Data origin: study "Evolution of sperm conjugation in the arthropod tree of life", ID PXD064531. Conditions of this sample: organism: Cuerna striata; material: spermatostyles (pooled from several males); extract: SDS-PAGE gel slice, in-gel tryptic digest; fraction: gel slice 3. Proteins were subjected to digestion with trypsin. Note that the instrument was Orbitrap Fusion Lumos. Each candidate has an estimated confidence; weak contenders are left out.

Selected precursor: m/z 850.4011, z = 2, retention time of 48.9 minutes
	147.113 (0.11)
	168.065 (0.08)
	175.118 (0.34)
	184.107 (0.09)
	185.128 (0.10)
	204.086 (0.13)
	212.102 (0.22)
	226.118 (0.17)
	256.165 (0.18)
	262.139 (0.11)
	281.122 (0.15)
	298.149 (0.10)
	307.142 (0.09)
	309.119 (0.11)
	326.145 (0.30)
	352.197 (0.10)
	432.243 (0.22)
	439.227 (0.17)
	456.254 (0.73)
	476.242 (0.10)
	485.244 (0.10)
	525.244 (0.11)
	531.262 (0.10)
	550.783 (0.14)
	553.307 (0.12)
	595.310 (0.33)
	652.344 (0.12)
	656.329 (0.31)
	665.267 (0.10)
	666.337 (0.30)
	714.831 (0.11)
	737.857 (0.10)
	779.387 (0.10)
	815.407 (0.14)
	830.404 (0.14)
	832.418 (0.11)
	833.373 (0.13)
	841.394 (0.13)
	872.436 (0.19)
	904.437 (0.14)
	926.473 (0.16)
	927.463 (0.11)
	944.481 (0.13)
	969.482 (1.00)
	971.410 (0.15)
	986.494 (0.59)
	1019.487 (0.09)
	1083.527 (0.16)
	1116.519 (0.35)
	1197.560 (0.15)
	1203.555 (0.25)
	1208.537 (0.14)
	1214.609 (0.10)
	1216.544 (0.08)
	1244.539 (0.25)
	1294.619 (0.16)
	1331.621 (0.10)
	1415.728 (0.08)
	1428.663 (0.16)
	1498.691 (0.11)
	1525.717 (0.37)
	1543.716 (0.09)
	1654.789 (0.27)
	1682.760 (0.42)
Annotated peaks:
  175.118 y1 +R
  456.254 y4 +SPP
  553.307 y5 +P
  904.437 y8 +STY
  1019.487 y9 +D
  1116.519 y10 +P
  1203.555 y11 +S
  1331.621 y12 +Q
  1428.663 y13 +P
  714.831 y13++
  1525.717 y14 +P
  1244.539 b12
  352.197 y3-NH3
  439.227 y4-NH3
  1216.544 a12
  841.394 precursor-H2O++
Peptide: SSPPQSPDSTYPSPPR
Probability correct: 99%
PTMs: none
Backbone bonds with an ion: 10 of 15
Observed mass: 1698.788 Da
Cleavage: one end was not made by the enzyme